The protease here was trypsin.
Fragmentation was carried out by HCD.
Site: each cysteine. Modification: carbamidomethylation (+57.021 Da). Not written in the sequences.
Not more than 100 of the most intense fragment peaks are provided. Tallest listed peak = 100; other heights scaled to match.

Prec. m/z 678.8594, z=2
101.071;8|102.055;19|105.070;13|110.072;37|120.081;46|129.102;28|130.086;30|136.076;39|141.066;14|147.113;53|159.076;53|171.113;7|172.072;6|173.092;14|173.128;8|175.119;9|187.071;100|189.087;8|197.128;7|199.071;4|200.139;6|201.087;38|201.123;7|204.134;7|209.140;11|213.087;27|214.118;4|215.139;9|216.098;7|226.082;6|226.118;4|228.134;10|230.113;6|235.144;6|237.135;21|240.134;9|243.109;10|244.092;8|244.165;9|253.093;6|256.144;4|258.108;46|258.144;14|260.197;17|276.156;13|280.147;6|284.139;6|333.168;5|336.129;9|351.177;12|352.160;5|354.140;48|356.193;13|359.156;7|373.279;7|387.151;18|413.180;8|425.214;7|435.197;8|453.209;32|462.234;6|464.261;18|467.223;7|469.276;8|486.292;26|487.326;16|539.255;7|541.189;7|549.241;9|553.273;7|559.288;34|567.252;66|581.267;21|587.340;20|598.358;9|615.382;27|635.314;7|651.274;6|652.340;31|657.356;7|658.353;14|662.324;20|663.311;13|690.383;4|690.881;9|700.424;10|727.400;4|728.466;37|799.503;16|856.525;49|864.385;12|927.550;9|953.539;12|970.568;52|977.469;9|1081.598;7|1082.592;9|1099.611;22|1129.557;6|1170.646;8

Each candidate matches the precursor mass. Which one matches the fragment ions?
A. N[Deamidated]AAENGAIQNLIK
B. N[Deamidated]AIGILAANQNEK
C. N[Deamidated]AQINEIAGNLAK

Choice A, N[Deamidated]AAENGAIQNLIK.

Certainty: confident, 99%
Identified fragments:
101.071  immonium Q
102.055  immonium E
129.102  y_1-18
130.086  y_1-17
147.113  y_1
159.076  a_2
187.071  b_2
230.113  a_3
243.109  int. NGA
258.108  b_3
260.197  y_2
356.193  int. IQN
359.156  a_4
373.279  y_3
387.151  b_4
469.276  int. IQNL
487.326  y_4
541.189  b_6-17
598.358  y_5-17
615.382  y_5
728.466  y_6
799.503  y_7
856.525  y_8
953.539  y_9-17
970.568  y_9
1081.598  y_10-18
1082.592  y_10-17
1099.611  y_10
1170.646  y_11